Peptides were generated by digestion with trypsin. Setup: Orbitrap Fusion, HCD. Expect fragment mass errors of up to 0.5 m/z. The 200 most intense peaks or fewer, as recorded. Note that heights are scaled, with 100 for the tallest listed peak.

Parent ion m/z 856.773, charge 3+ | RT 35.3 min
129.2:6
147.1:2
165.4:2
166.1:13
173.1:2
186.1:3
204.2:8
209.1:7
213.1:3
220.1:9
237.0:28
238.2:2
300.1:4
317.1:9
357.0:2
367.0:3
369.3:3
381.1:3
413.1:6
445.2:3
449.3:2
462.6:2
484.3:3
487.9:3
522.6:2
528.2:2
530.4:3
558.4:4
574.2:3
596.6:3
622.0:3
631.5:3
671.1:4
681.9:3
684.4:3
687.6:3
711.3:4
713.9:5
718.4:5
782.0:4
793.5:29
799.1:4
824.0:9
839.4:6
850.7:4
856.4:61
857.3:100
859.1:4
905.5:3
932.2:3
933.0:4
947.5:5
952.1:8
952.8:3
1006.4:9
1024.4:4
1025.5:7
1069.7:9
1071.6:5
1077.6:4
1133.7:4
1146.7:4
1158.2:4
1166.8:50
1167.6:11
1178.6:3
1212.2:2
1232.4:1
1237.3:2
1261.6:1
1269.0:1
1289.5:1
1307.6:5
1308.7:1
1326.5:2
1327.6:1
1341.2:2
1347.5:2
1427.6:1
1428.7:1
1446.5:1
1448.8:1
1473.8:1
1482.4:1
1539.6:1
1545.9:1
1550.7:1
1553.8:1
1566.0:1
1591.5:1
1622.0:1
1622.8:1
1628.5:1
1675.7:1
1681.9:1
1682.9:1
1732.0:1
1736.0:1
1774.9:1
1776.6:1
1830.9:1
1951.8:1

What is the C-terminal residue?
Lysine, written K.

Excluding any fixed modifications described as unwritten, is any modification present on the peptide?
None to report.

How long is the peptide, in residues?
Number of residues: 23.

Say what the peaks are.
147.1	y1
204.2	y2
317.1	y3
558.4	y5
905.5	y8
1077.6	y10
1178.6	y11
1307.6	y12
718.4	y13^2+
1166.8	y21^2+
237.0	b2
947.5	b8
1261.6	b11
631.5	b11^2+
782.0	b14^2+
1069.7	b19^2+
713.9	b19^3+
186.1	y2-18
300.1	y3-17
413.1	y4-17
209.1	a2
824.0	y22^3+ or b15-17^2+
1006.4	y9 or b18^2+
850.7	precursor-18^3+
1308.7	y12 isotope

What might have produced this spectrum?
1) VHPDRVQDGEKETATAEFQILGK 0.99

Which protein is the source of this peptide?
DnaJ homolog subfamily C member 9 (XELAEV_18034826mg, A0A974CEM3), residues 84 to 106; it is shared, with other genes numbering 1.

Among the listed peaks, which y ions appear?
y1, y2, y3, y5, y8, y10, y11, y12, y13 and y21.

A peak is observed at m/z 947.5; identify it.
mz=947.5; ion=b8; description=the first 8 residues (VHPDRVQD), charge 1+